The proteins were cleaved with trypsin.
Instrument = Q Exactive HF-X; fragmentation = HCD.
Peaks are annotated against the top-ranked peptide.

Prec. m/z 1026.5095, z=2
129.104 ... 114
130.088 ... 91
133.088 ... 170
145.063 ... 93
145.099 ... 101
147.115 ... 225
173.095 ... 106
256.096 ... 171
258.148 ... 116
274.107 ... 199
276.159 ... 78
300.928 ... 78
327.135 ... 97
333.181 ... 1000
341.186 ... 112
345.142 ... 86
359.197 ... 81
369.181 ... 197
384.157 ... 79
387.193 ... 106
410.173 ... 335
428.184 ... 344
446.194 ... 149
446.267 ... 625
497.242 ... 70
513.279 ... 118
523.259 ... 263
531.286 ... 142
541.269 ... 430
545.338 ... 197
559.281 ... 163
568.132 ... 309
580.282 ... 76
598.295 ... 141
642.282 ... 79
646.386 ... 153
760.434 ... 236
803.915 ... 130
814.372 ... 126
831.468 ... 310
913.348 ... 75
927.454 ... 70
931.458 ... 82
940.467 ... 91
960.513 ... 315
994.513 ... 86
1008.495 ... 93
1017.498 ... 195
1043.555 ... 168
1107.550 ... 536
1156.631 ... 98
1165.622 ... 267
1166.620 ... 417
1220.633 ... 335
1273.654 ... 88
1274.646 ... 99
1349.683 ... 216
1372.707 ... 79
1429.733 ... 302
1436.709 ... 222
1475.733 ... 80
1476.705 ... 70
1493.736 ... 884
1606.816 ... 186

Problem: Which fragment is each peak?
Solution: 147.12 [y1 +K], 276.16 [y2 +E], 333.18 [y3 +G], 446.27 [y4 +I], 545.34 [y5 +V], 646.39 [y6 +T], 760.43 [y7 +N], 831.47 [y8 +A], 960.51 [y9 +E], 1107.55 [y10 +M[Oxidation]], 1220.63 [y11 +I], 1349.68 [y12 +E], 1436.71 [y13 +S], 1493.74 [y14 +G], 1606.82 [y15 +I], 803.92 [y15 2+], 940.47 [y18 2+ +N[Deamidated]GT], 173.10 [b2 +TA], 345.14 [b4 +N[Deamidated]G], 446.19 [b5 +T], 559.28 [b6 +I], 129.10 [y1-H2O], 130.09 [y1-NH3], 258.15 [y2-H2O], 1043.56 [y10-CH4SO], 1156.63 [y11-CH4SO], 1372.71 [y13-CH4SO], 1429.73 [y14-CH4SO], 1475.73 [y14-H2O], 1476.71 [y14-NH3], 931.46 [y18-H2O 2+], 327.14 [b4-H2O], 428.18 [b5-H2O], 541.27 [b6-H2O], 598.30 [b7-H2O], 814.37 [b9-H2O], 927.45 [b10-H2O], 145.10 [a2], 531.29 [a6], 994.51 [prec-CH4SO 2+], 1017.50 [prec-H2O 2+], 145.06 [internal GS], 256.10 [internal N[Deamidated]GT-H2O], 274.11 [internal N[Deamidated]GT], 359.20 [internal TIGS], 387.19 [internal N[Deamidated]GTI]

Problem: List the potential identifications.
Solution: TAN[Deamidated]GTIGSEIM[Oxidation]EANTVIGEK
Certainty: 98%

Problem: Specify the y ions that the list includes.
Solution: y1, y2, y3, y4, y5, y6, y7, y8, y9, y10, y11, y12, y13, y14, y15 and y18.

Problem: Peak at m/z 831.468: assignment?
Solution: Peak at m/z 831.468, assigned y8: the last 8 residues (ANTVIGEK), charge 1+.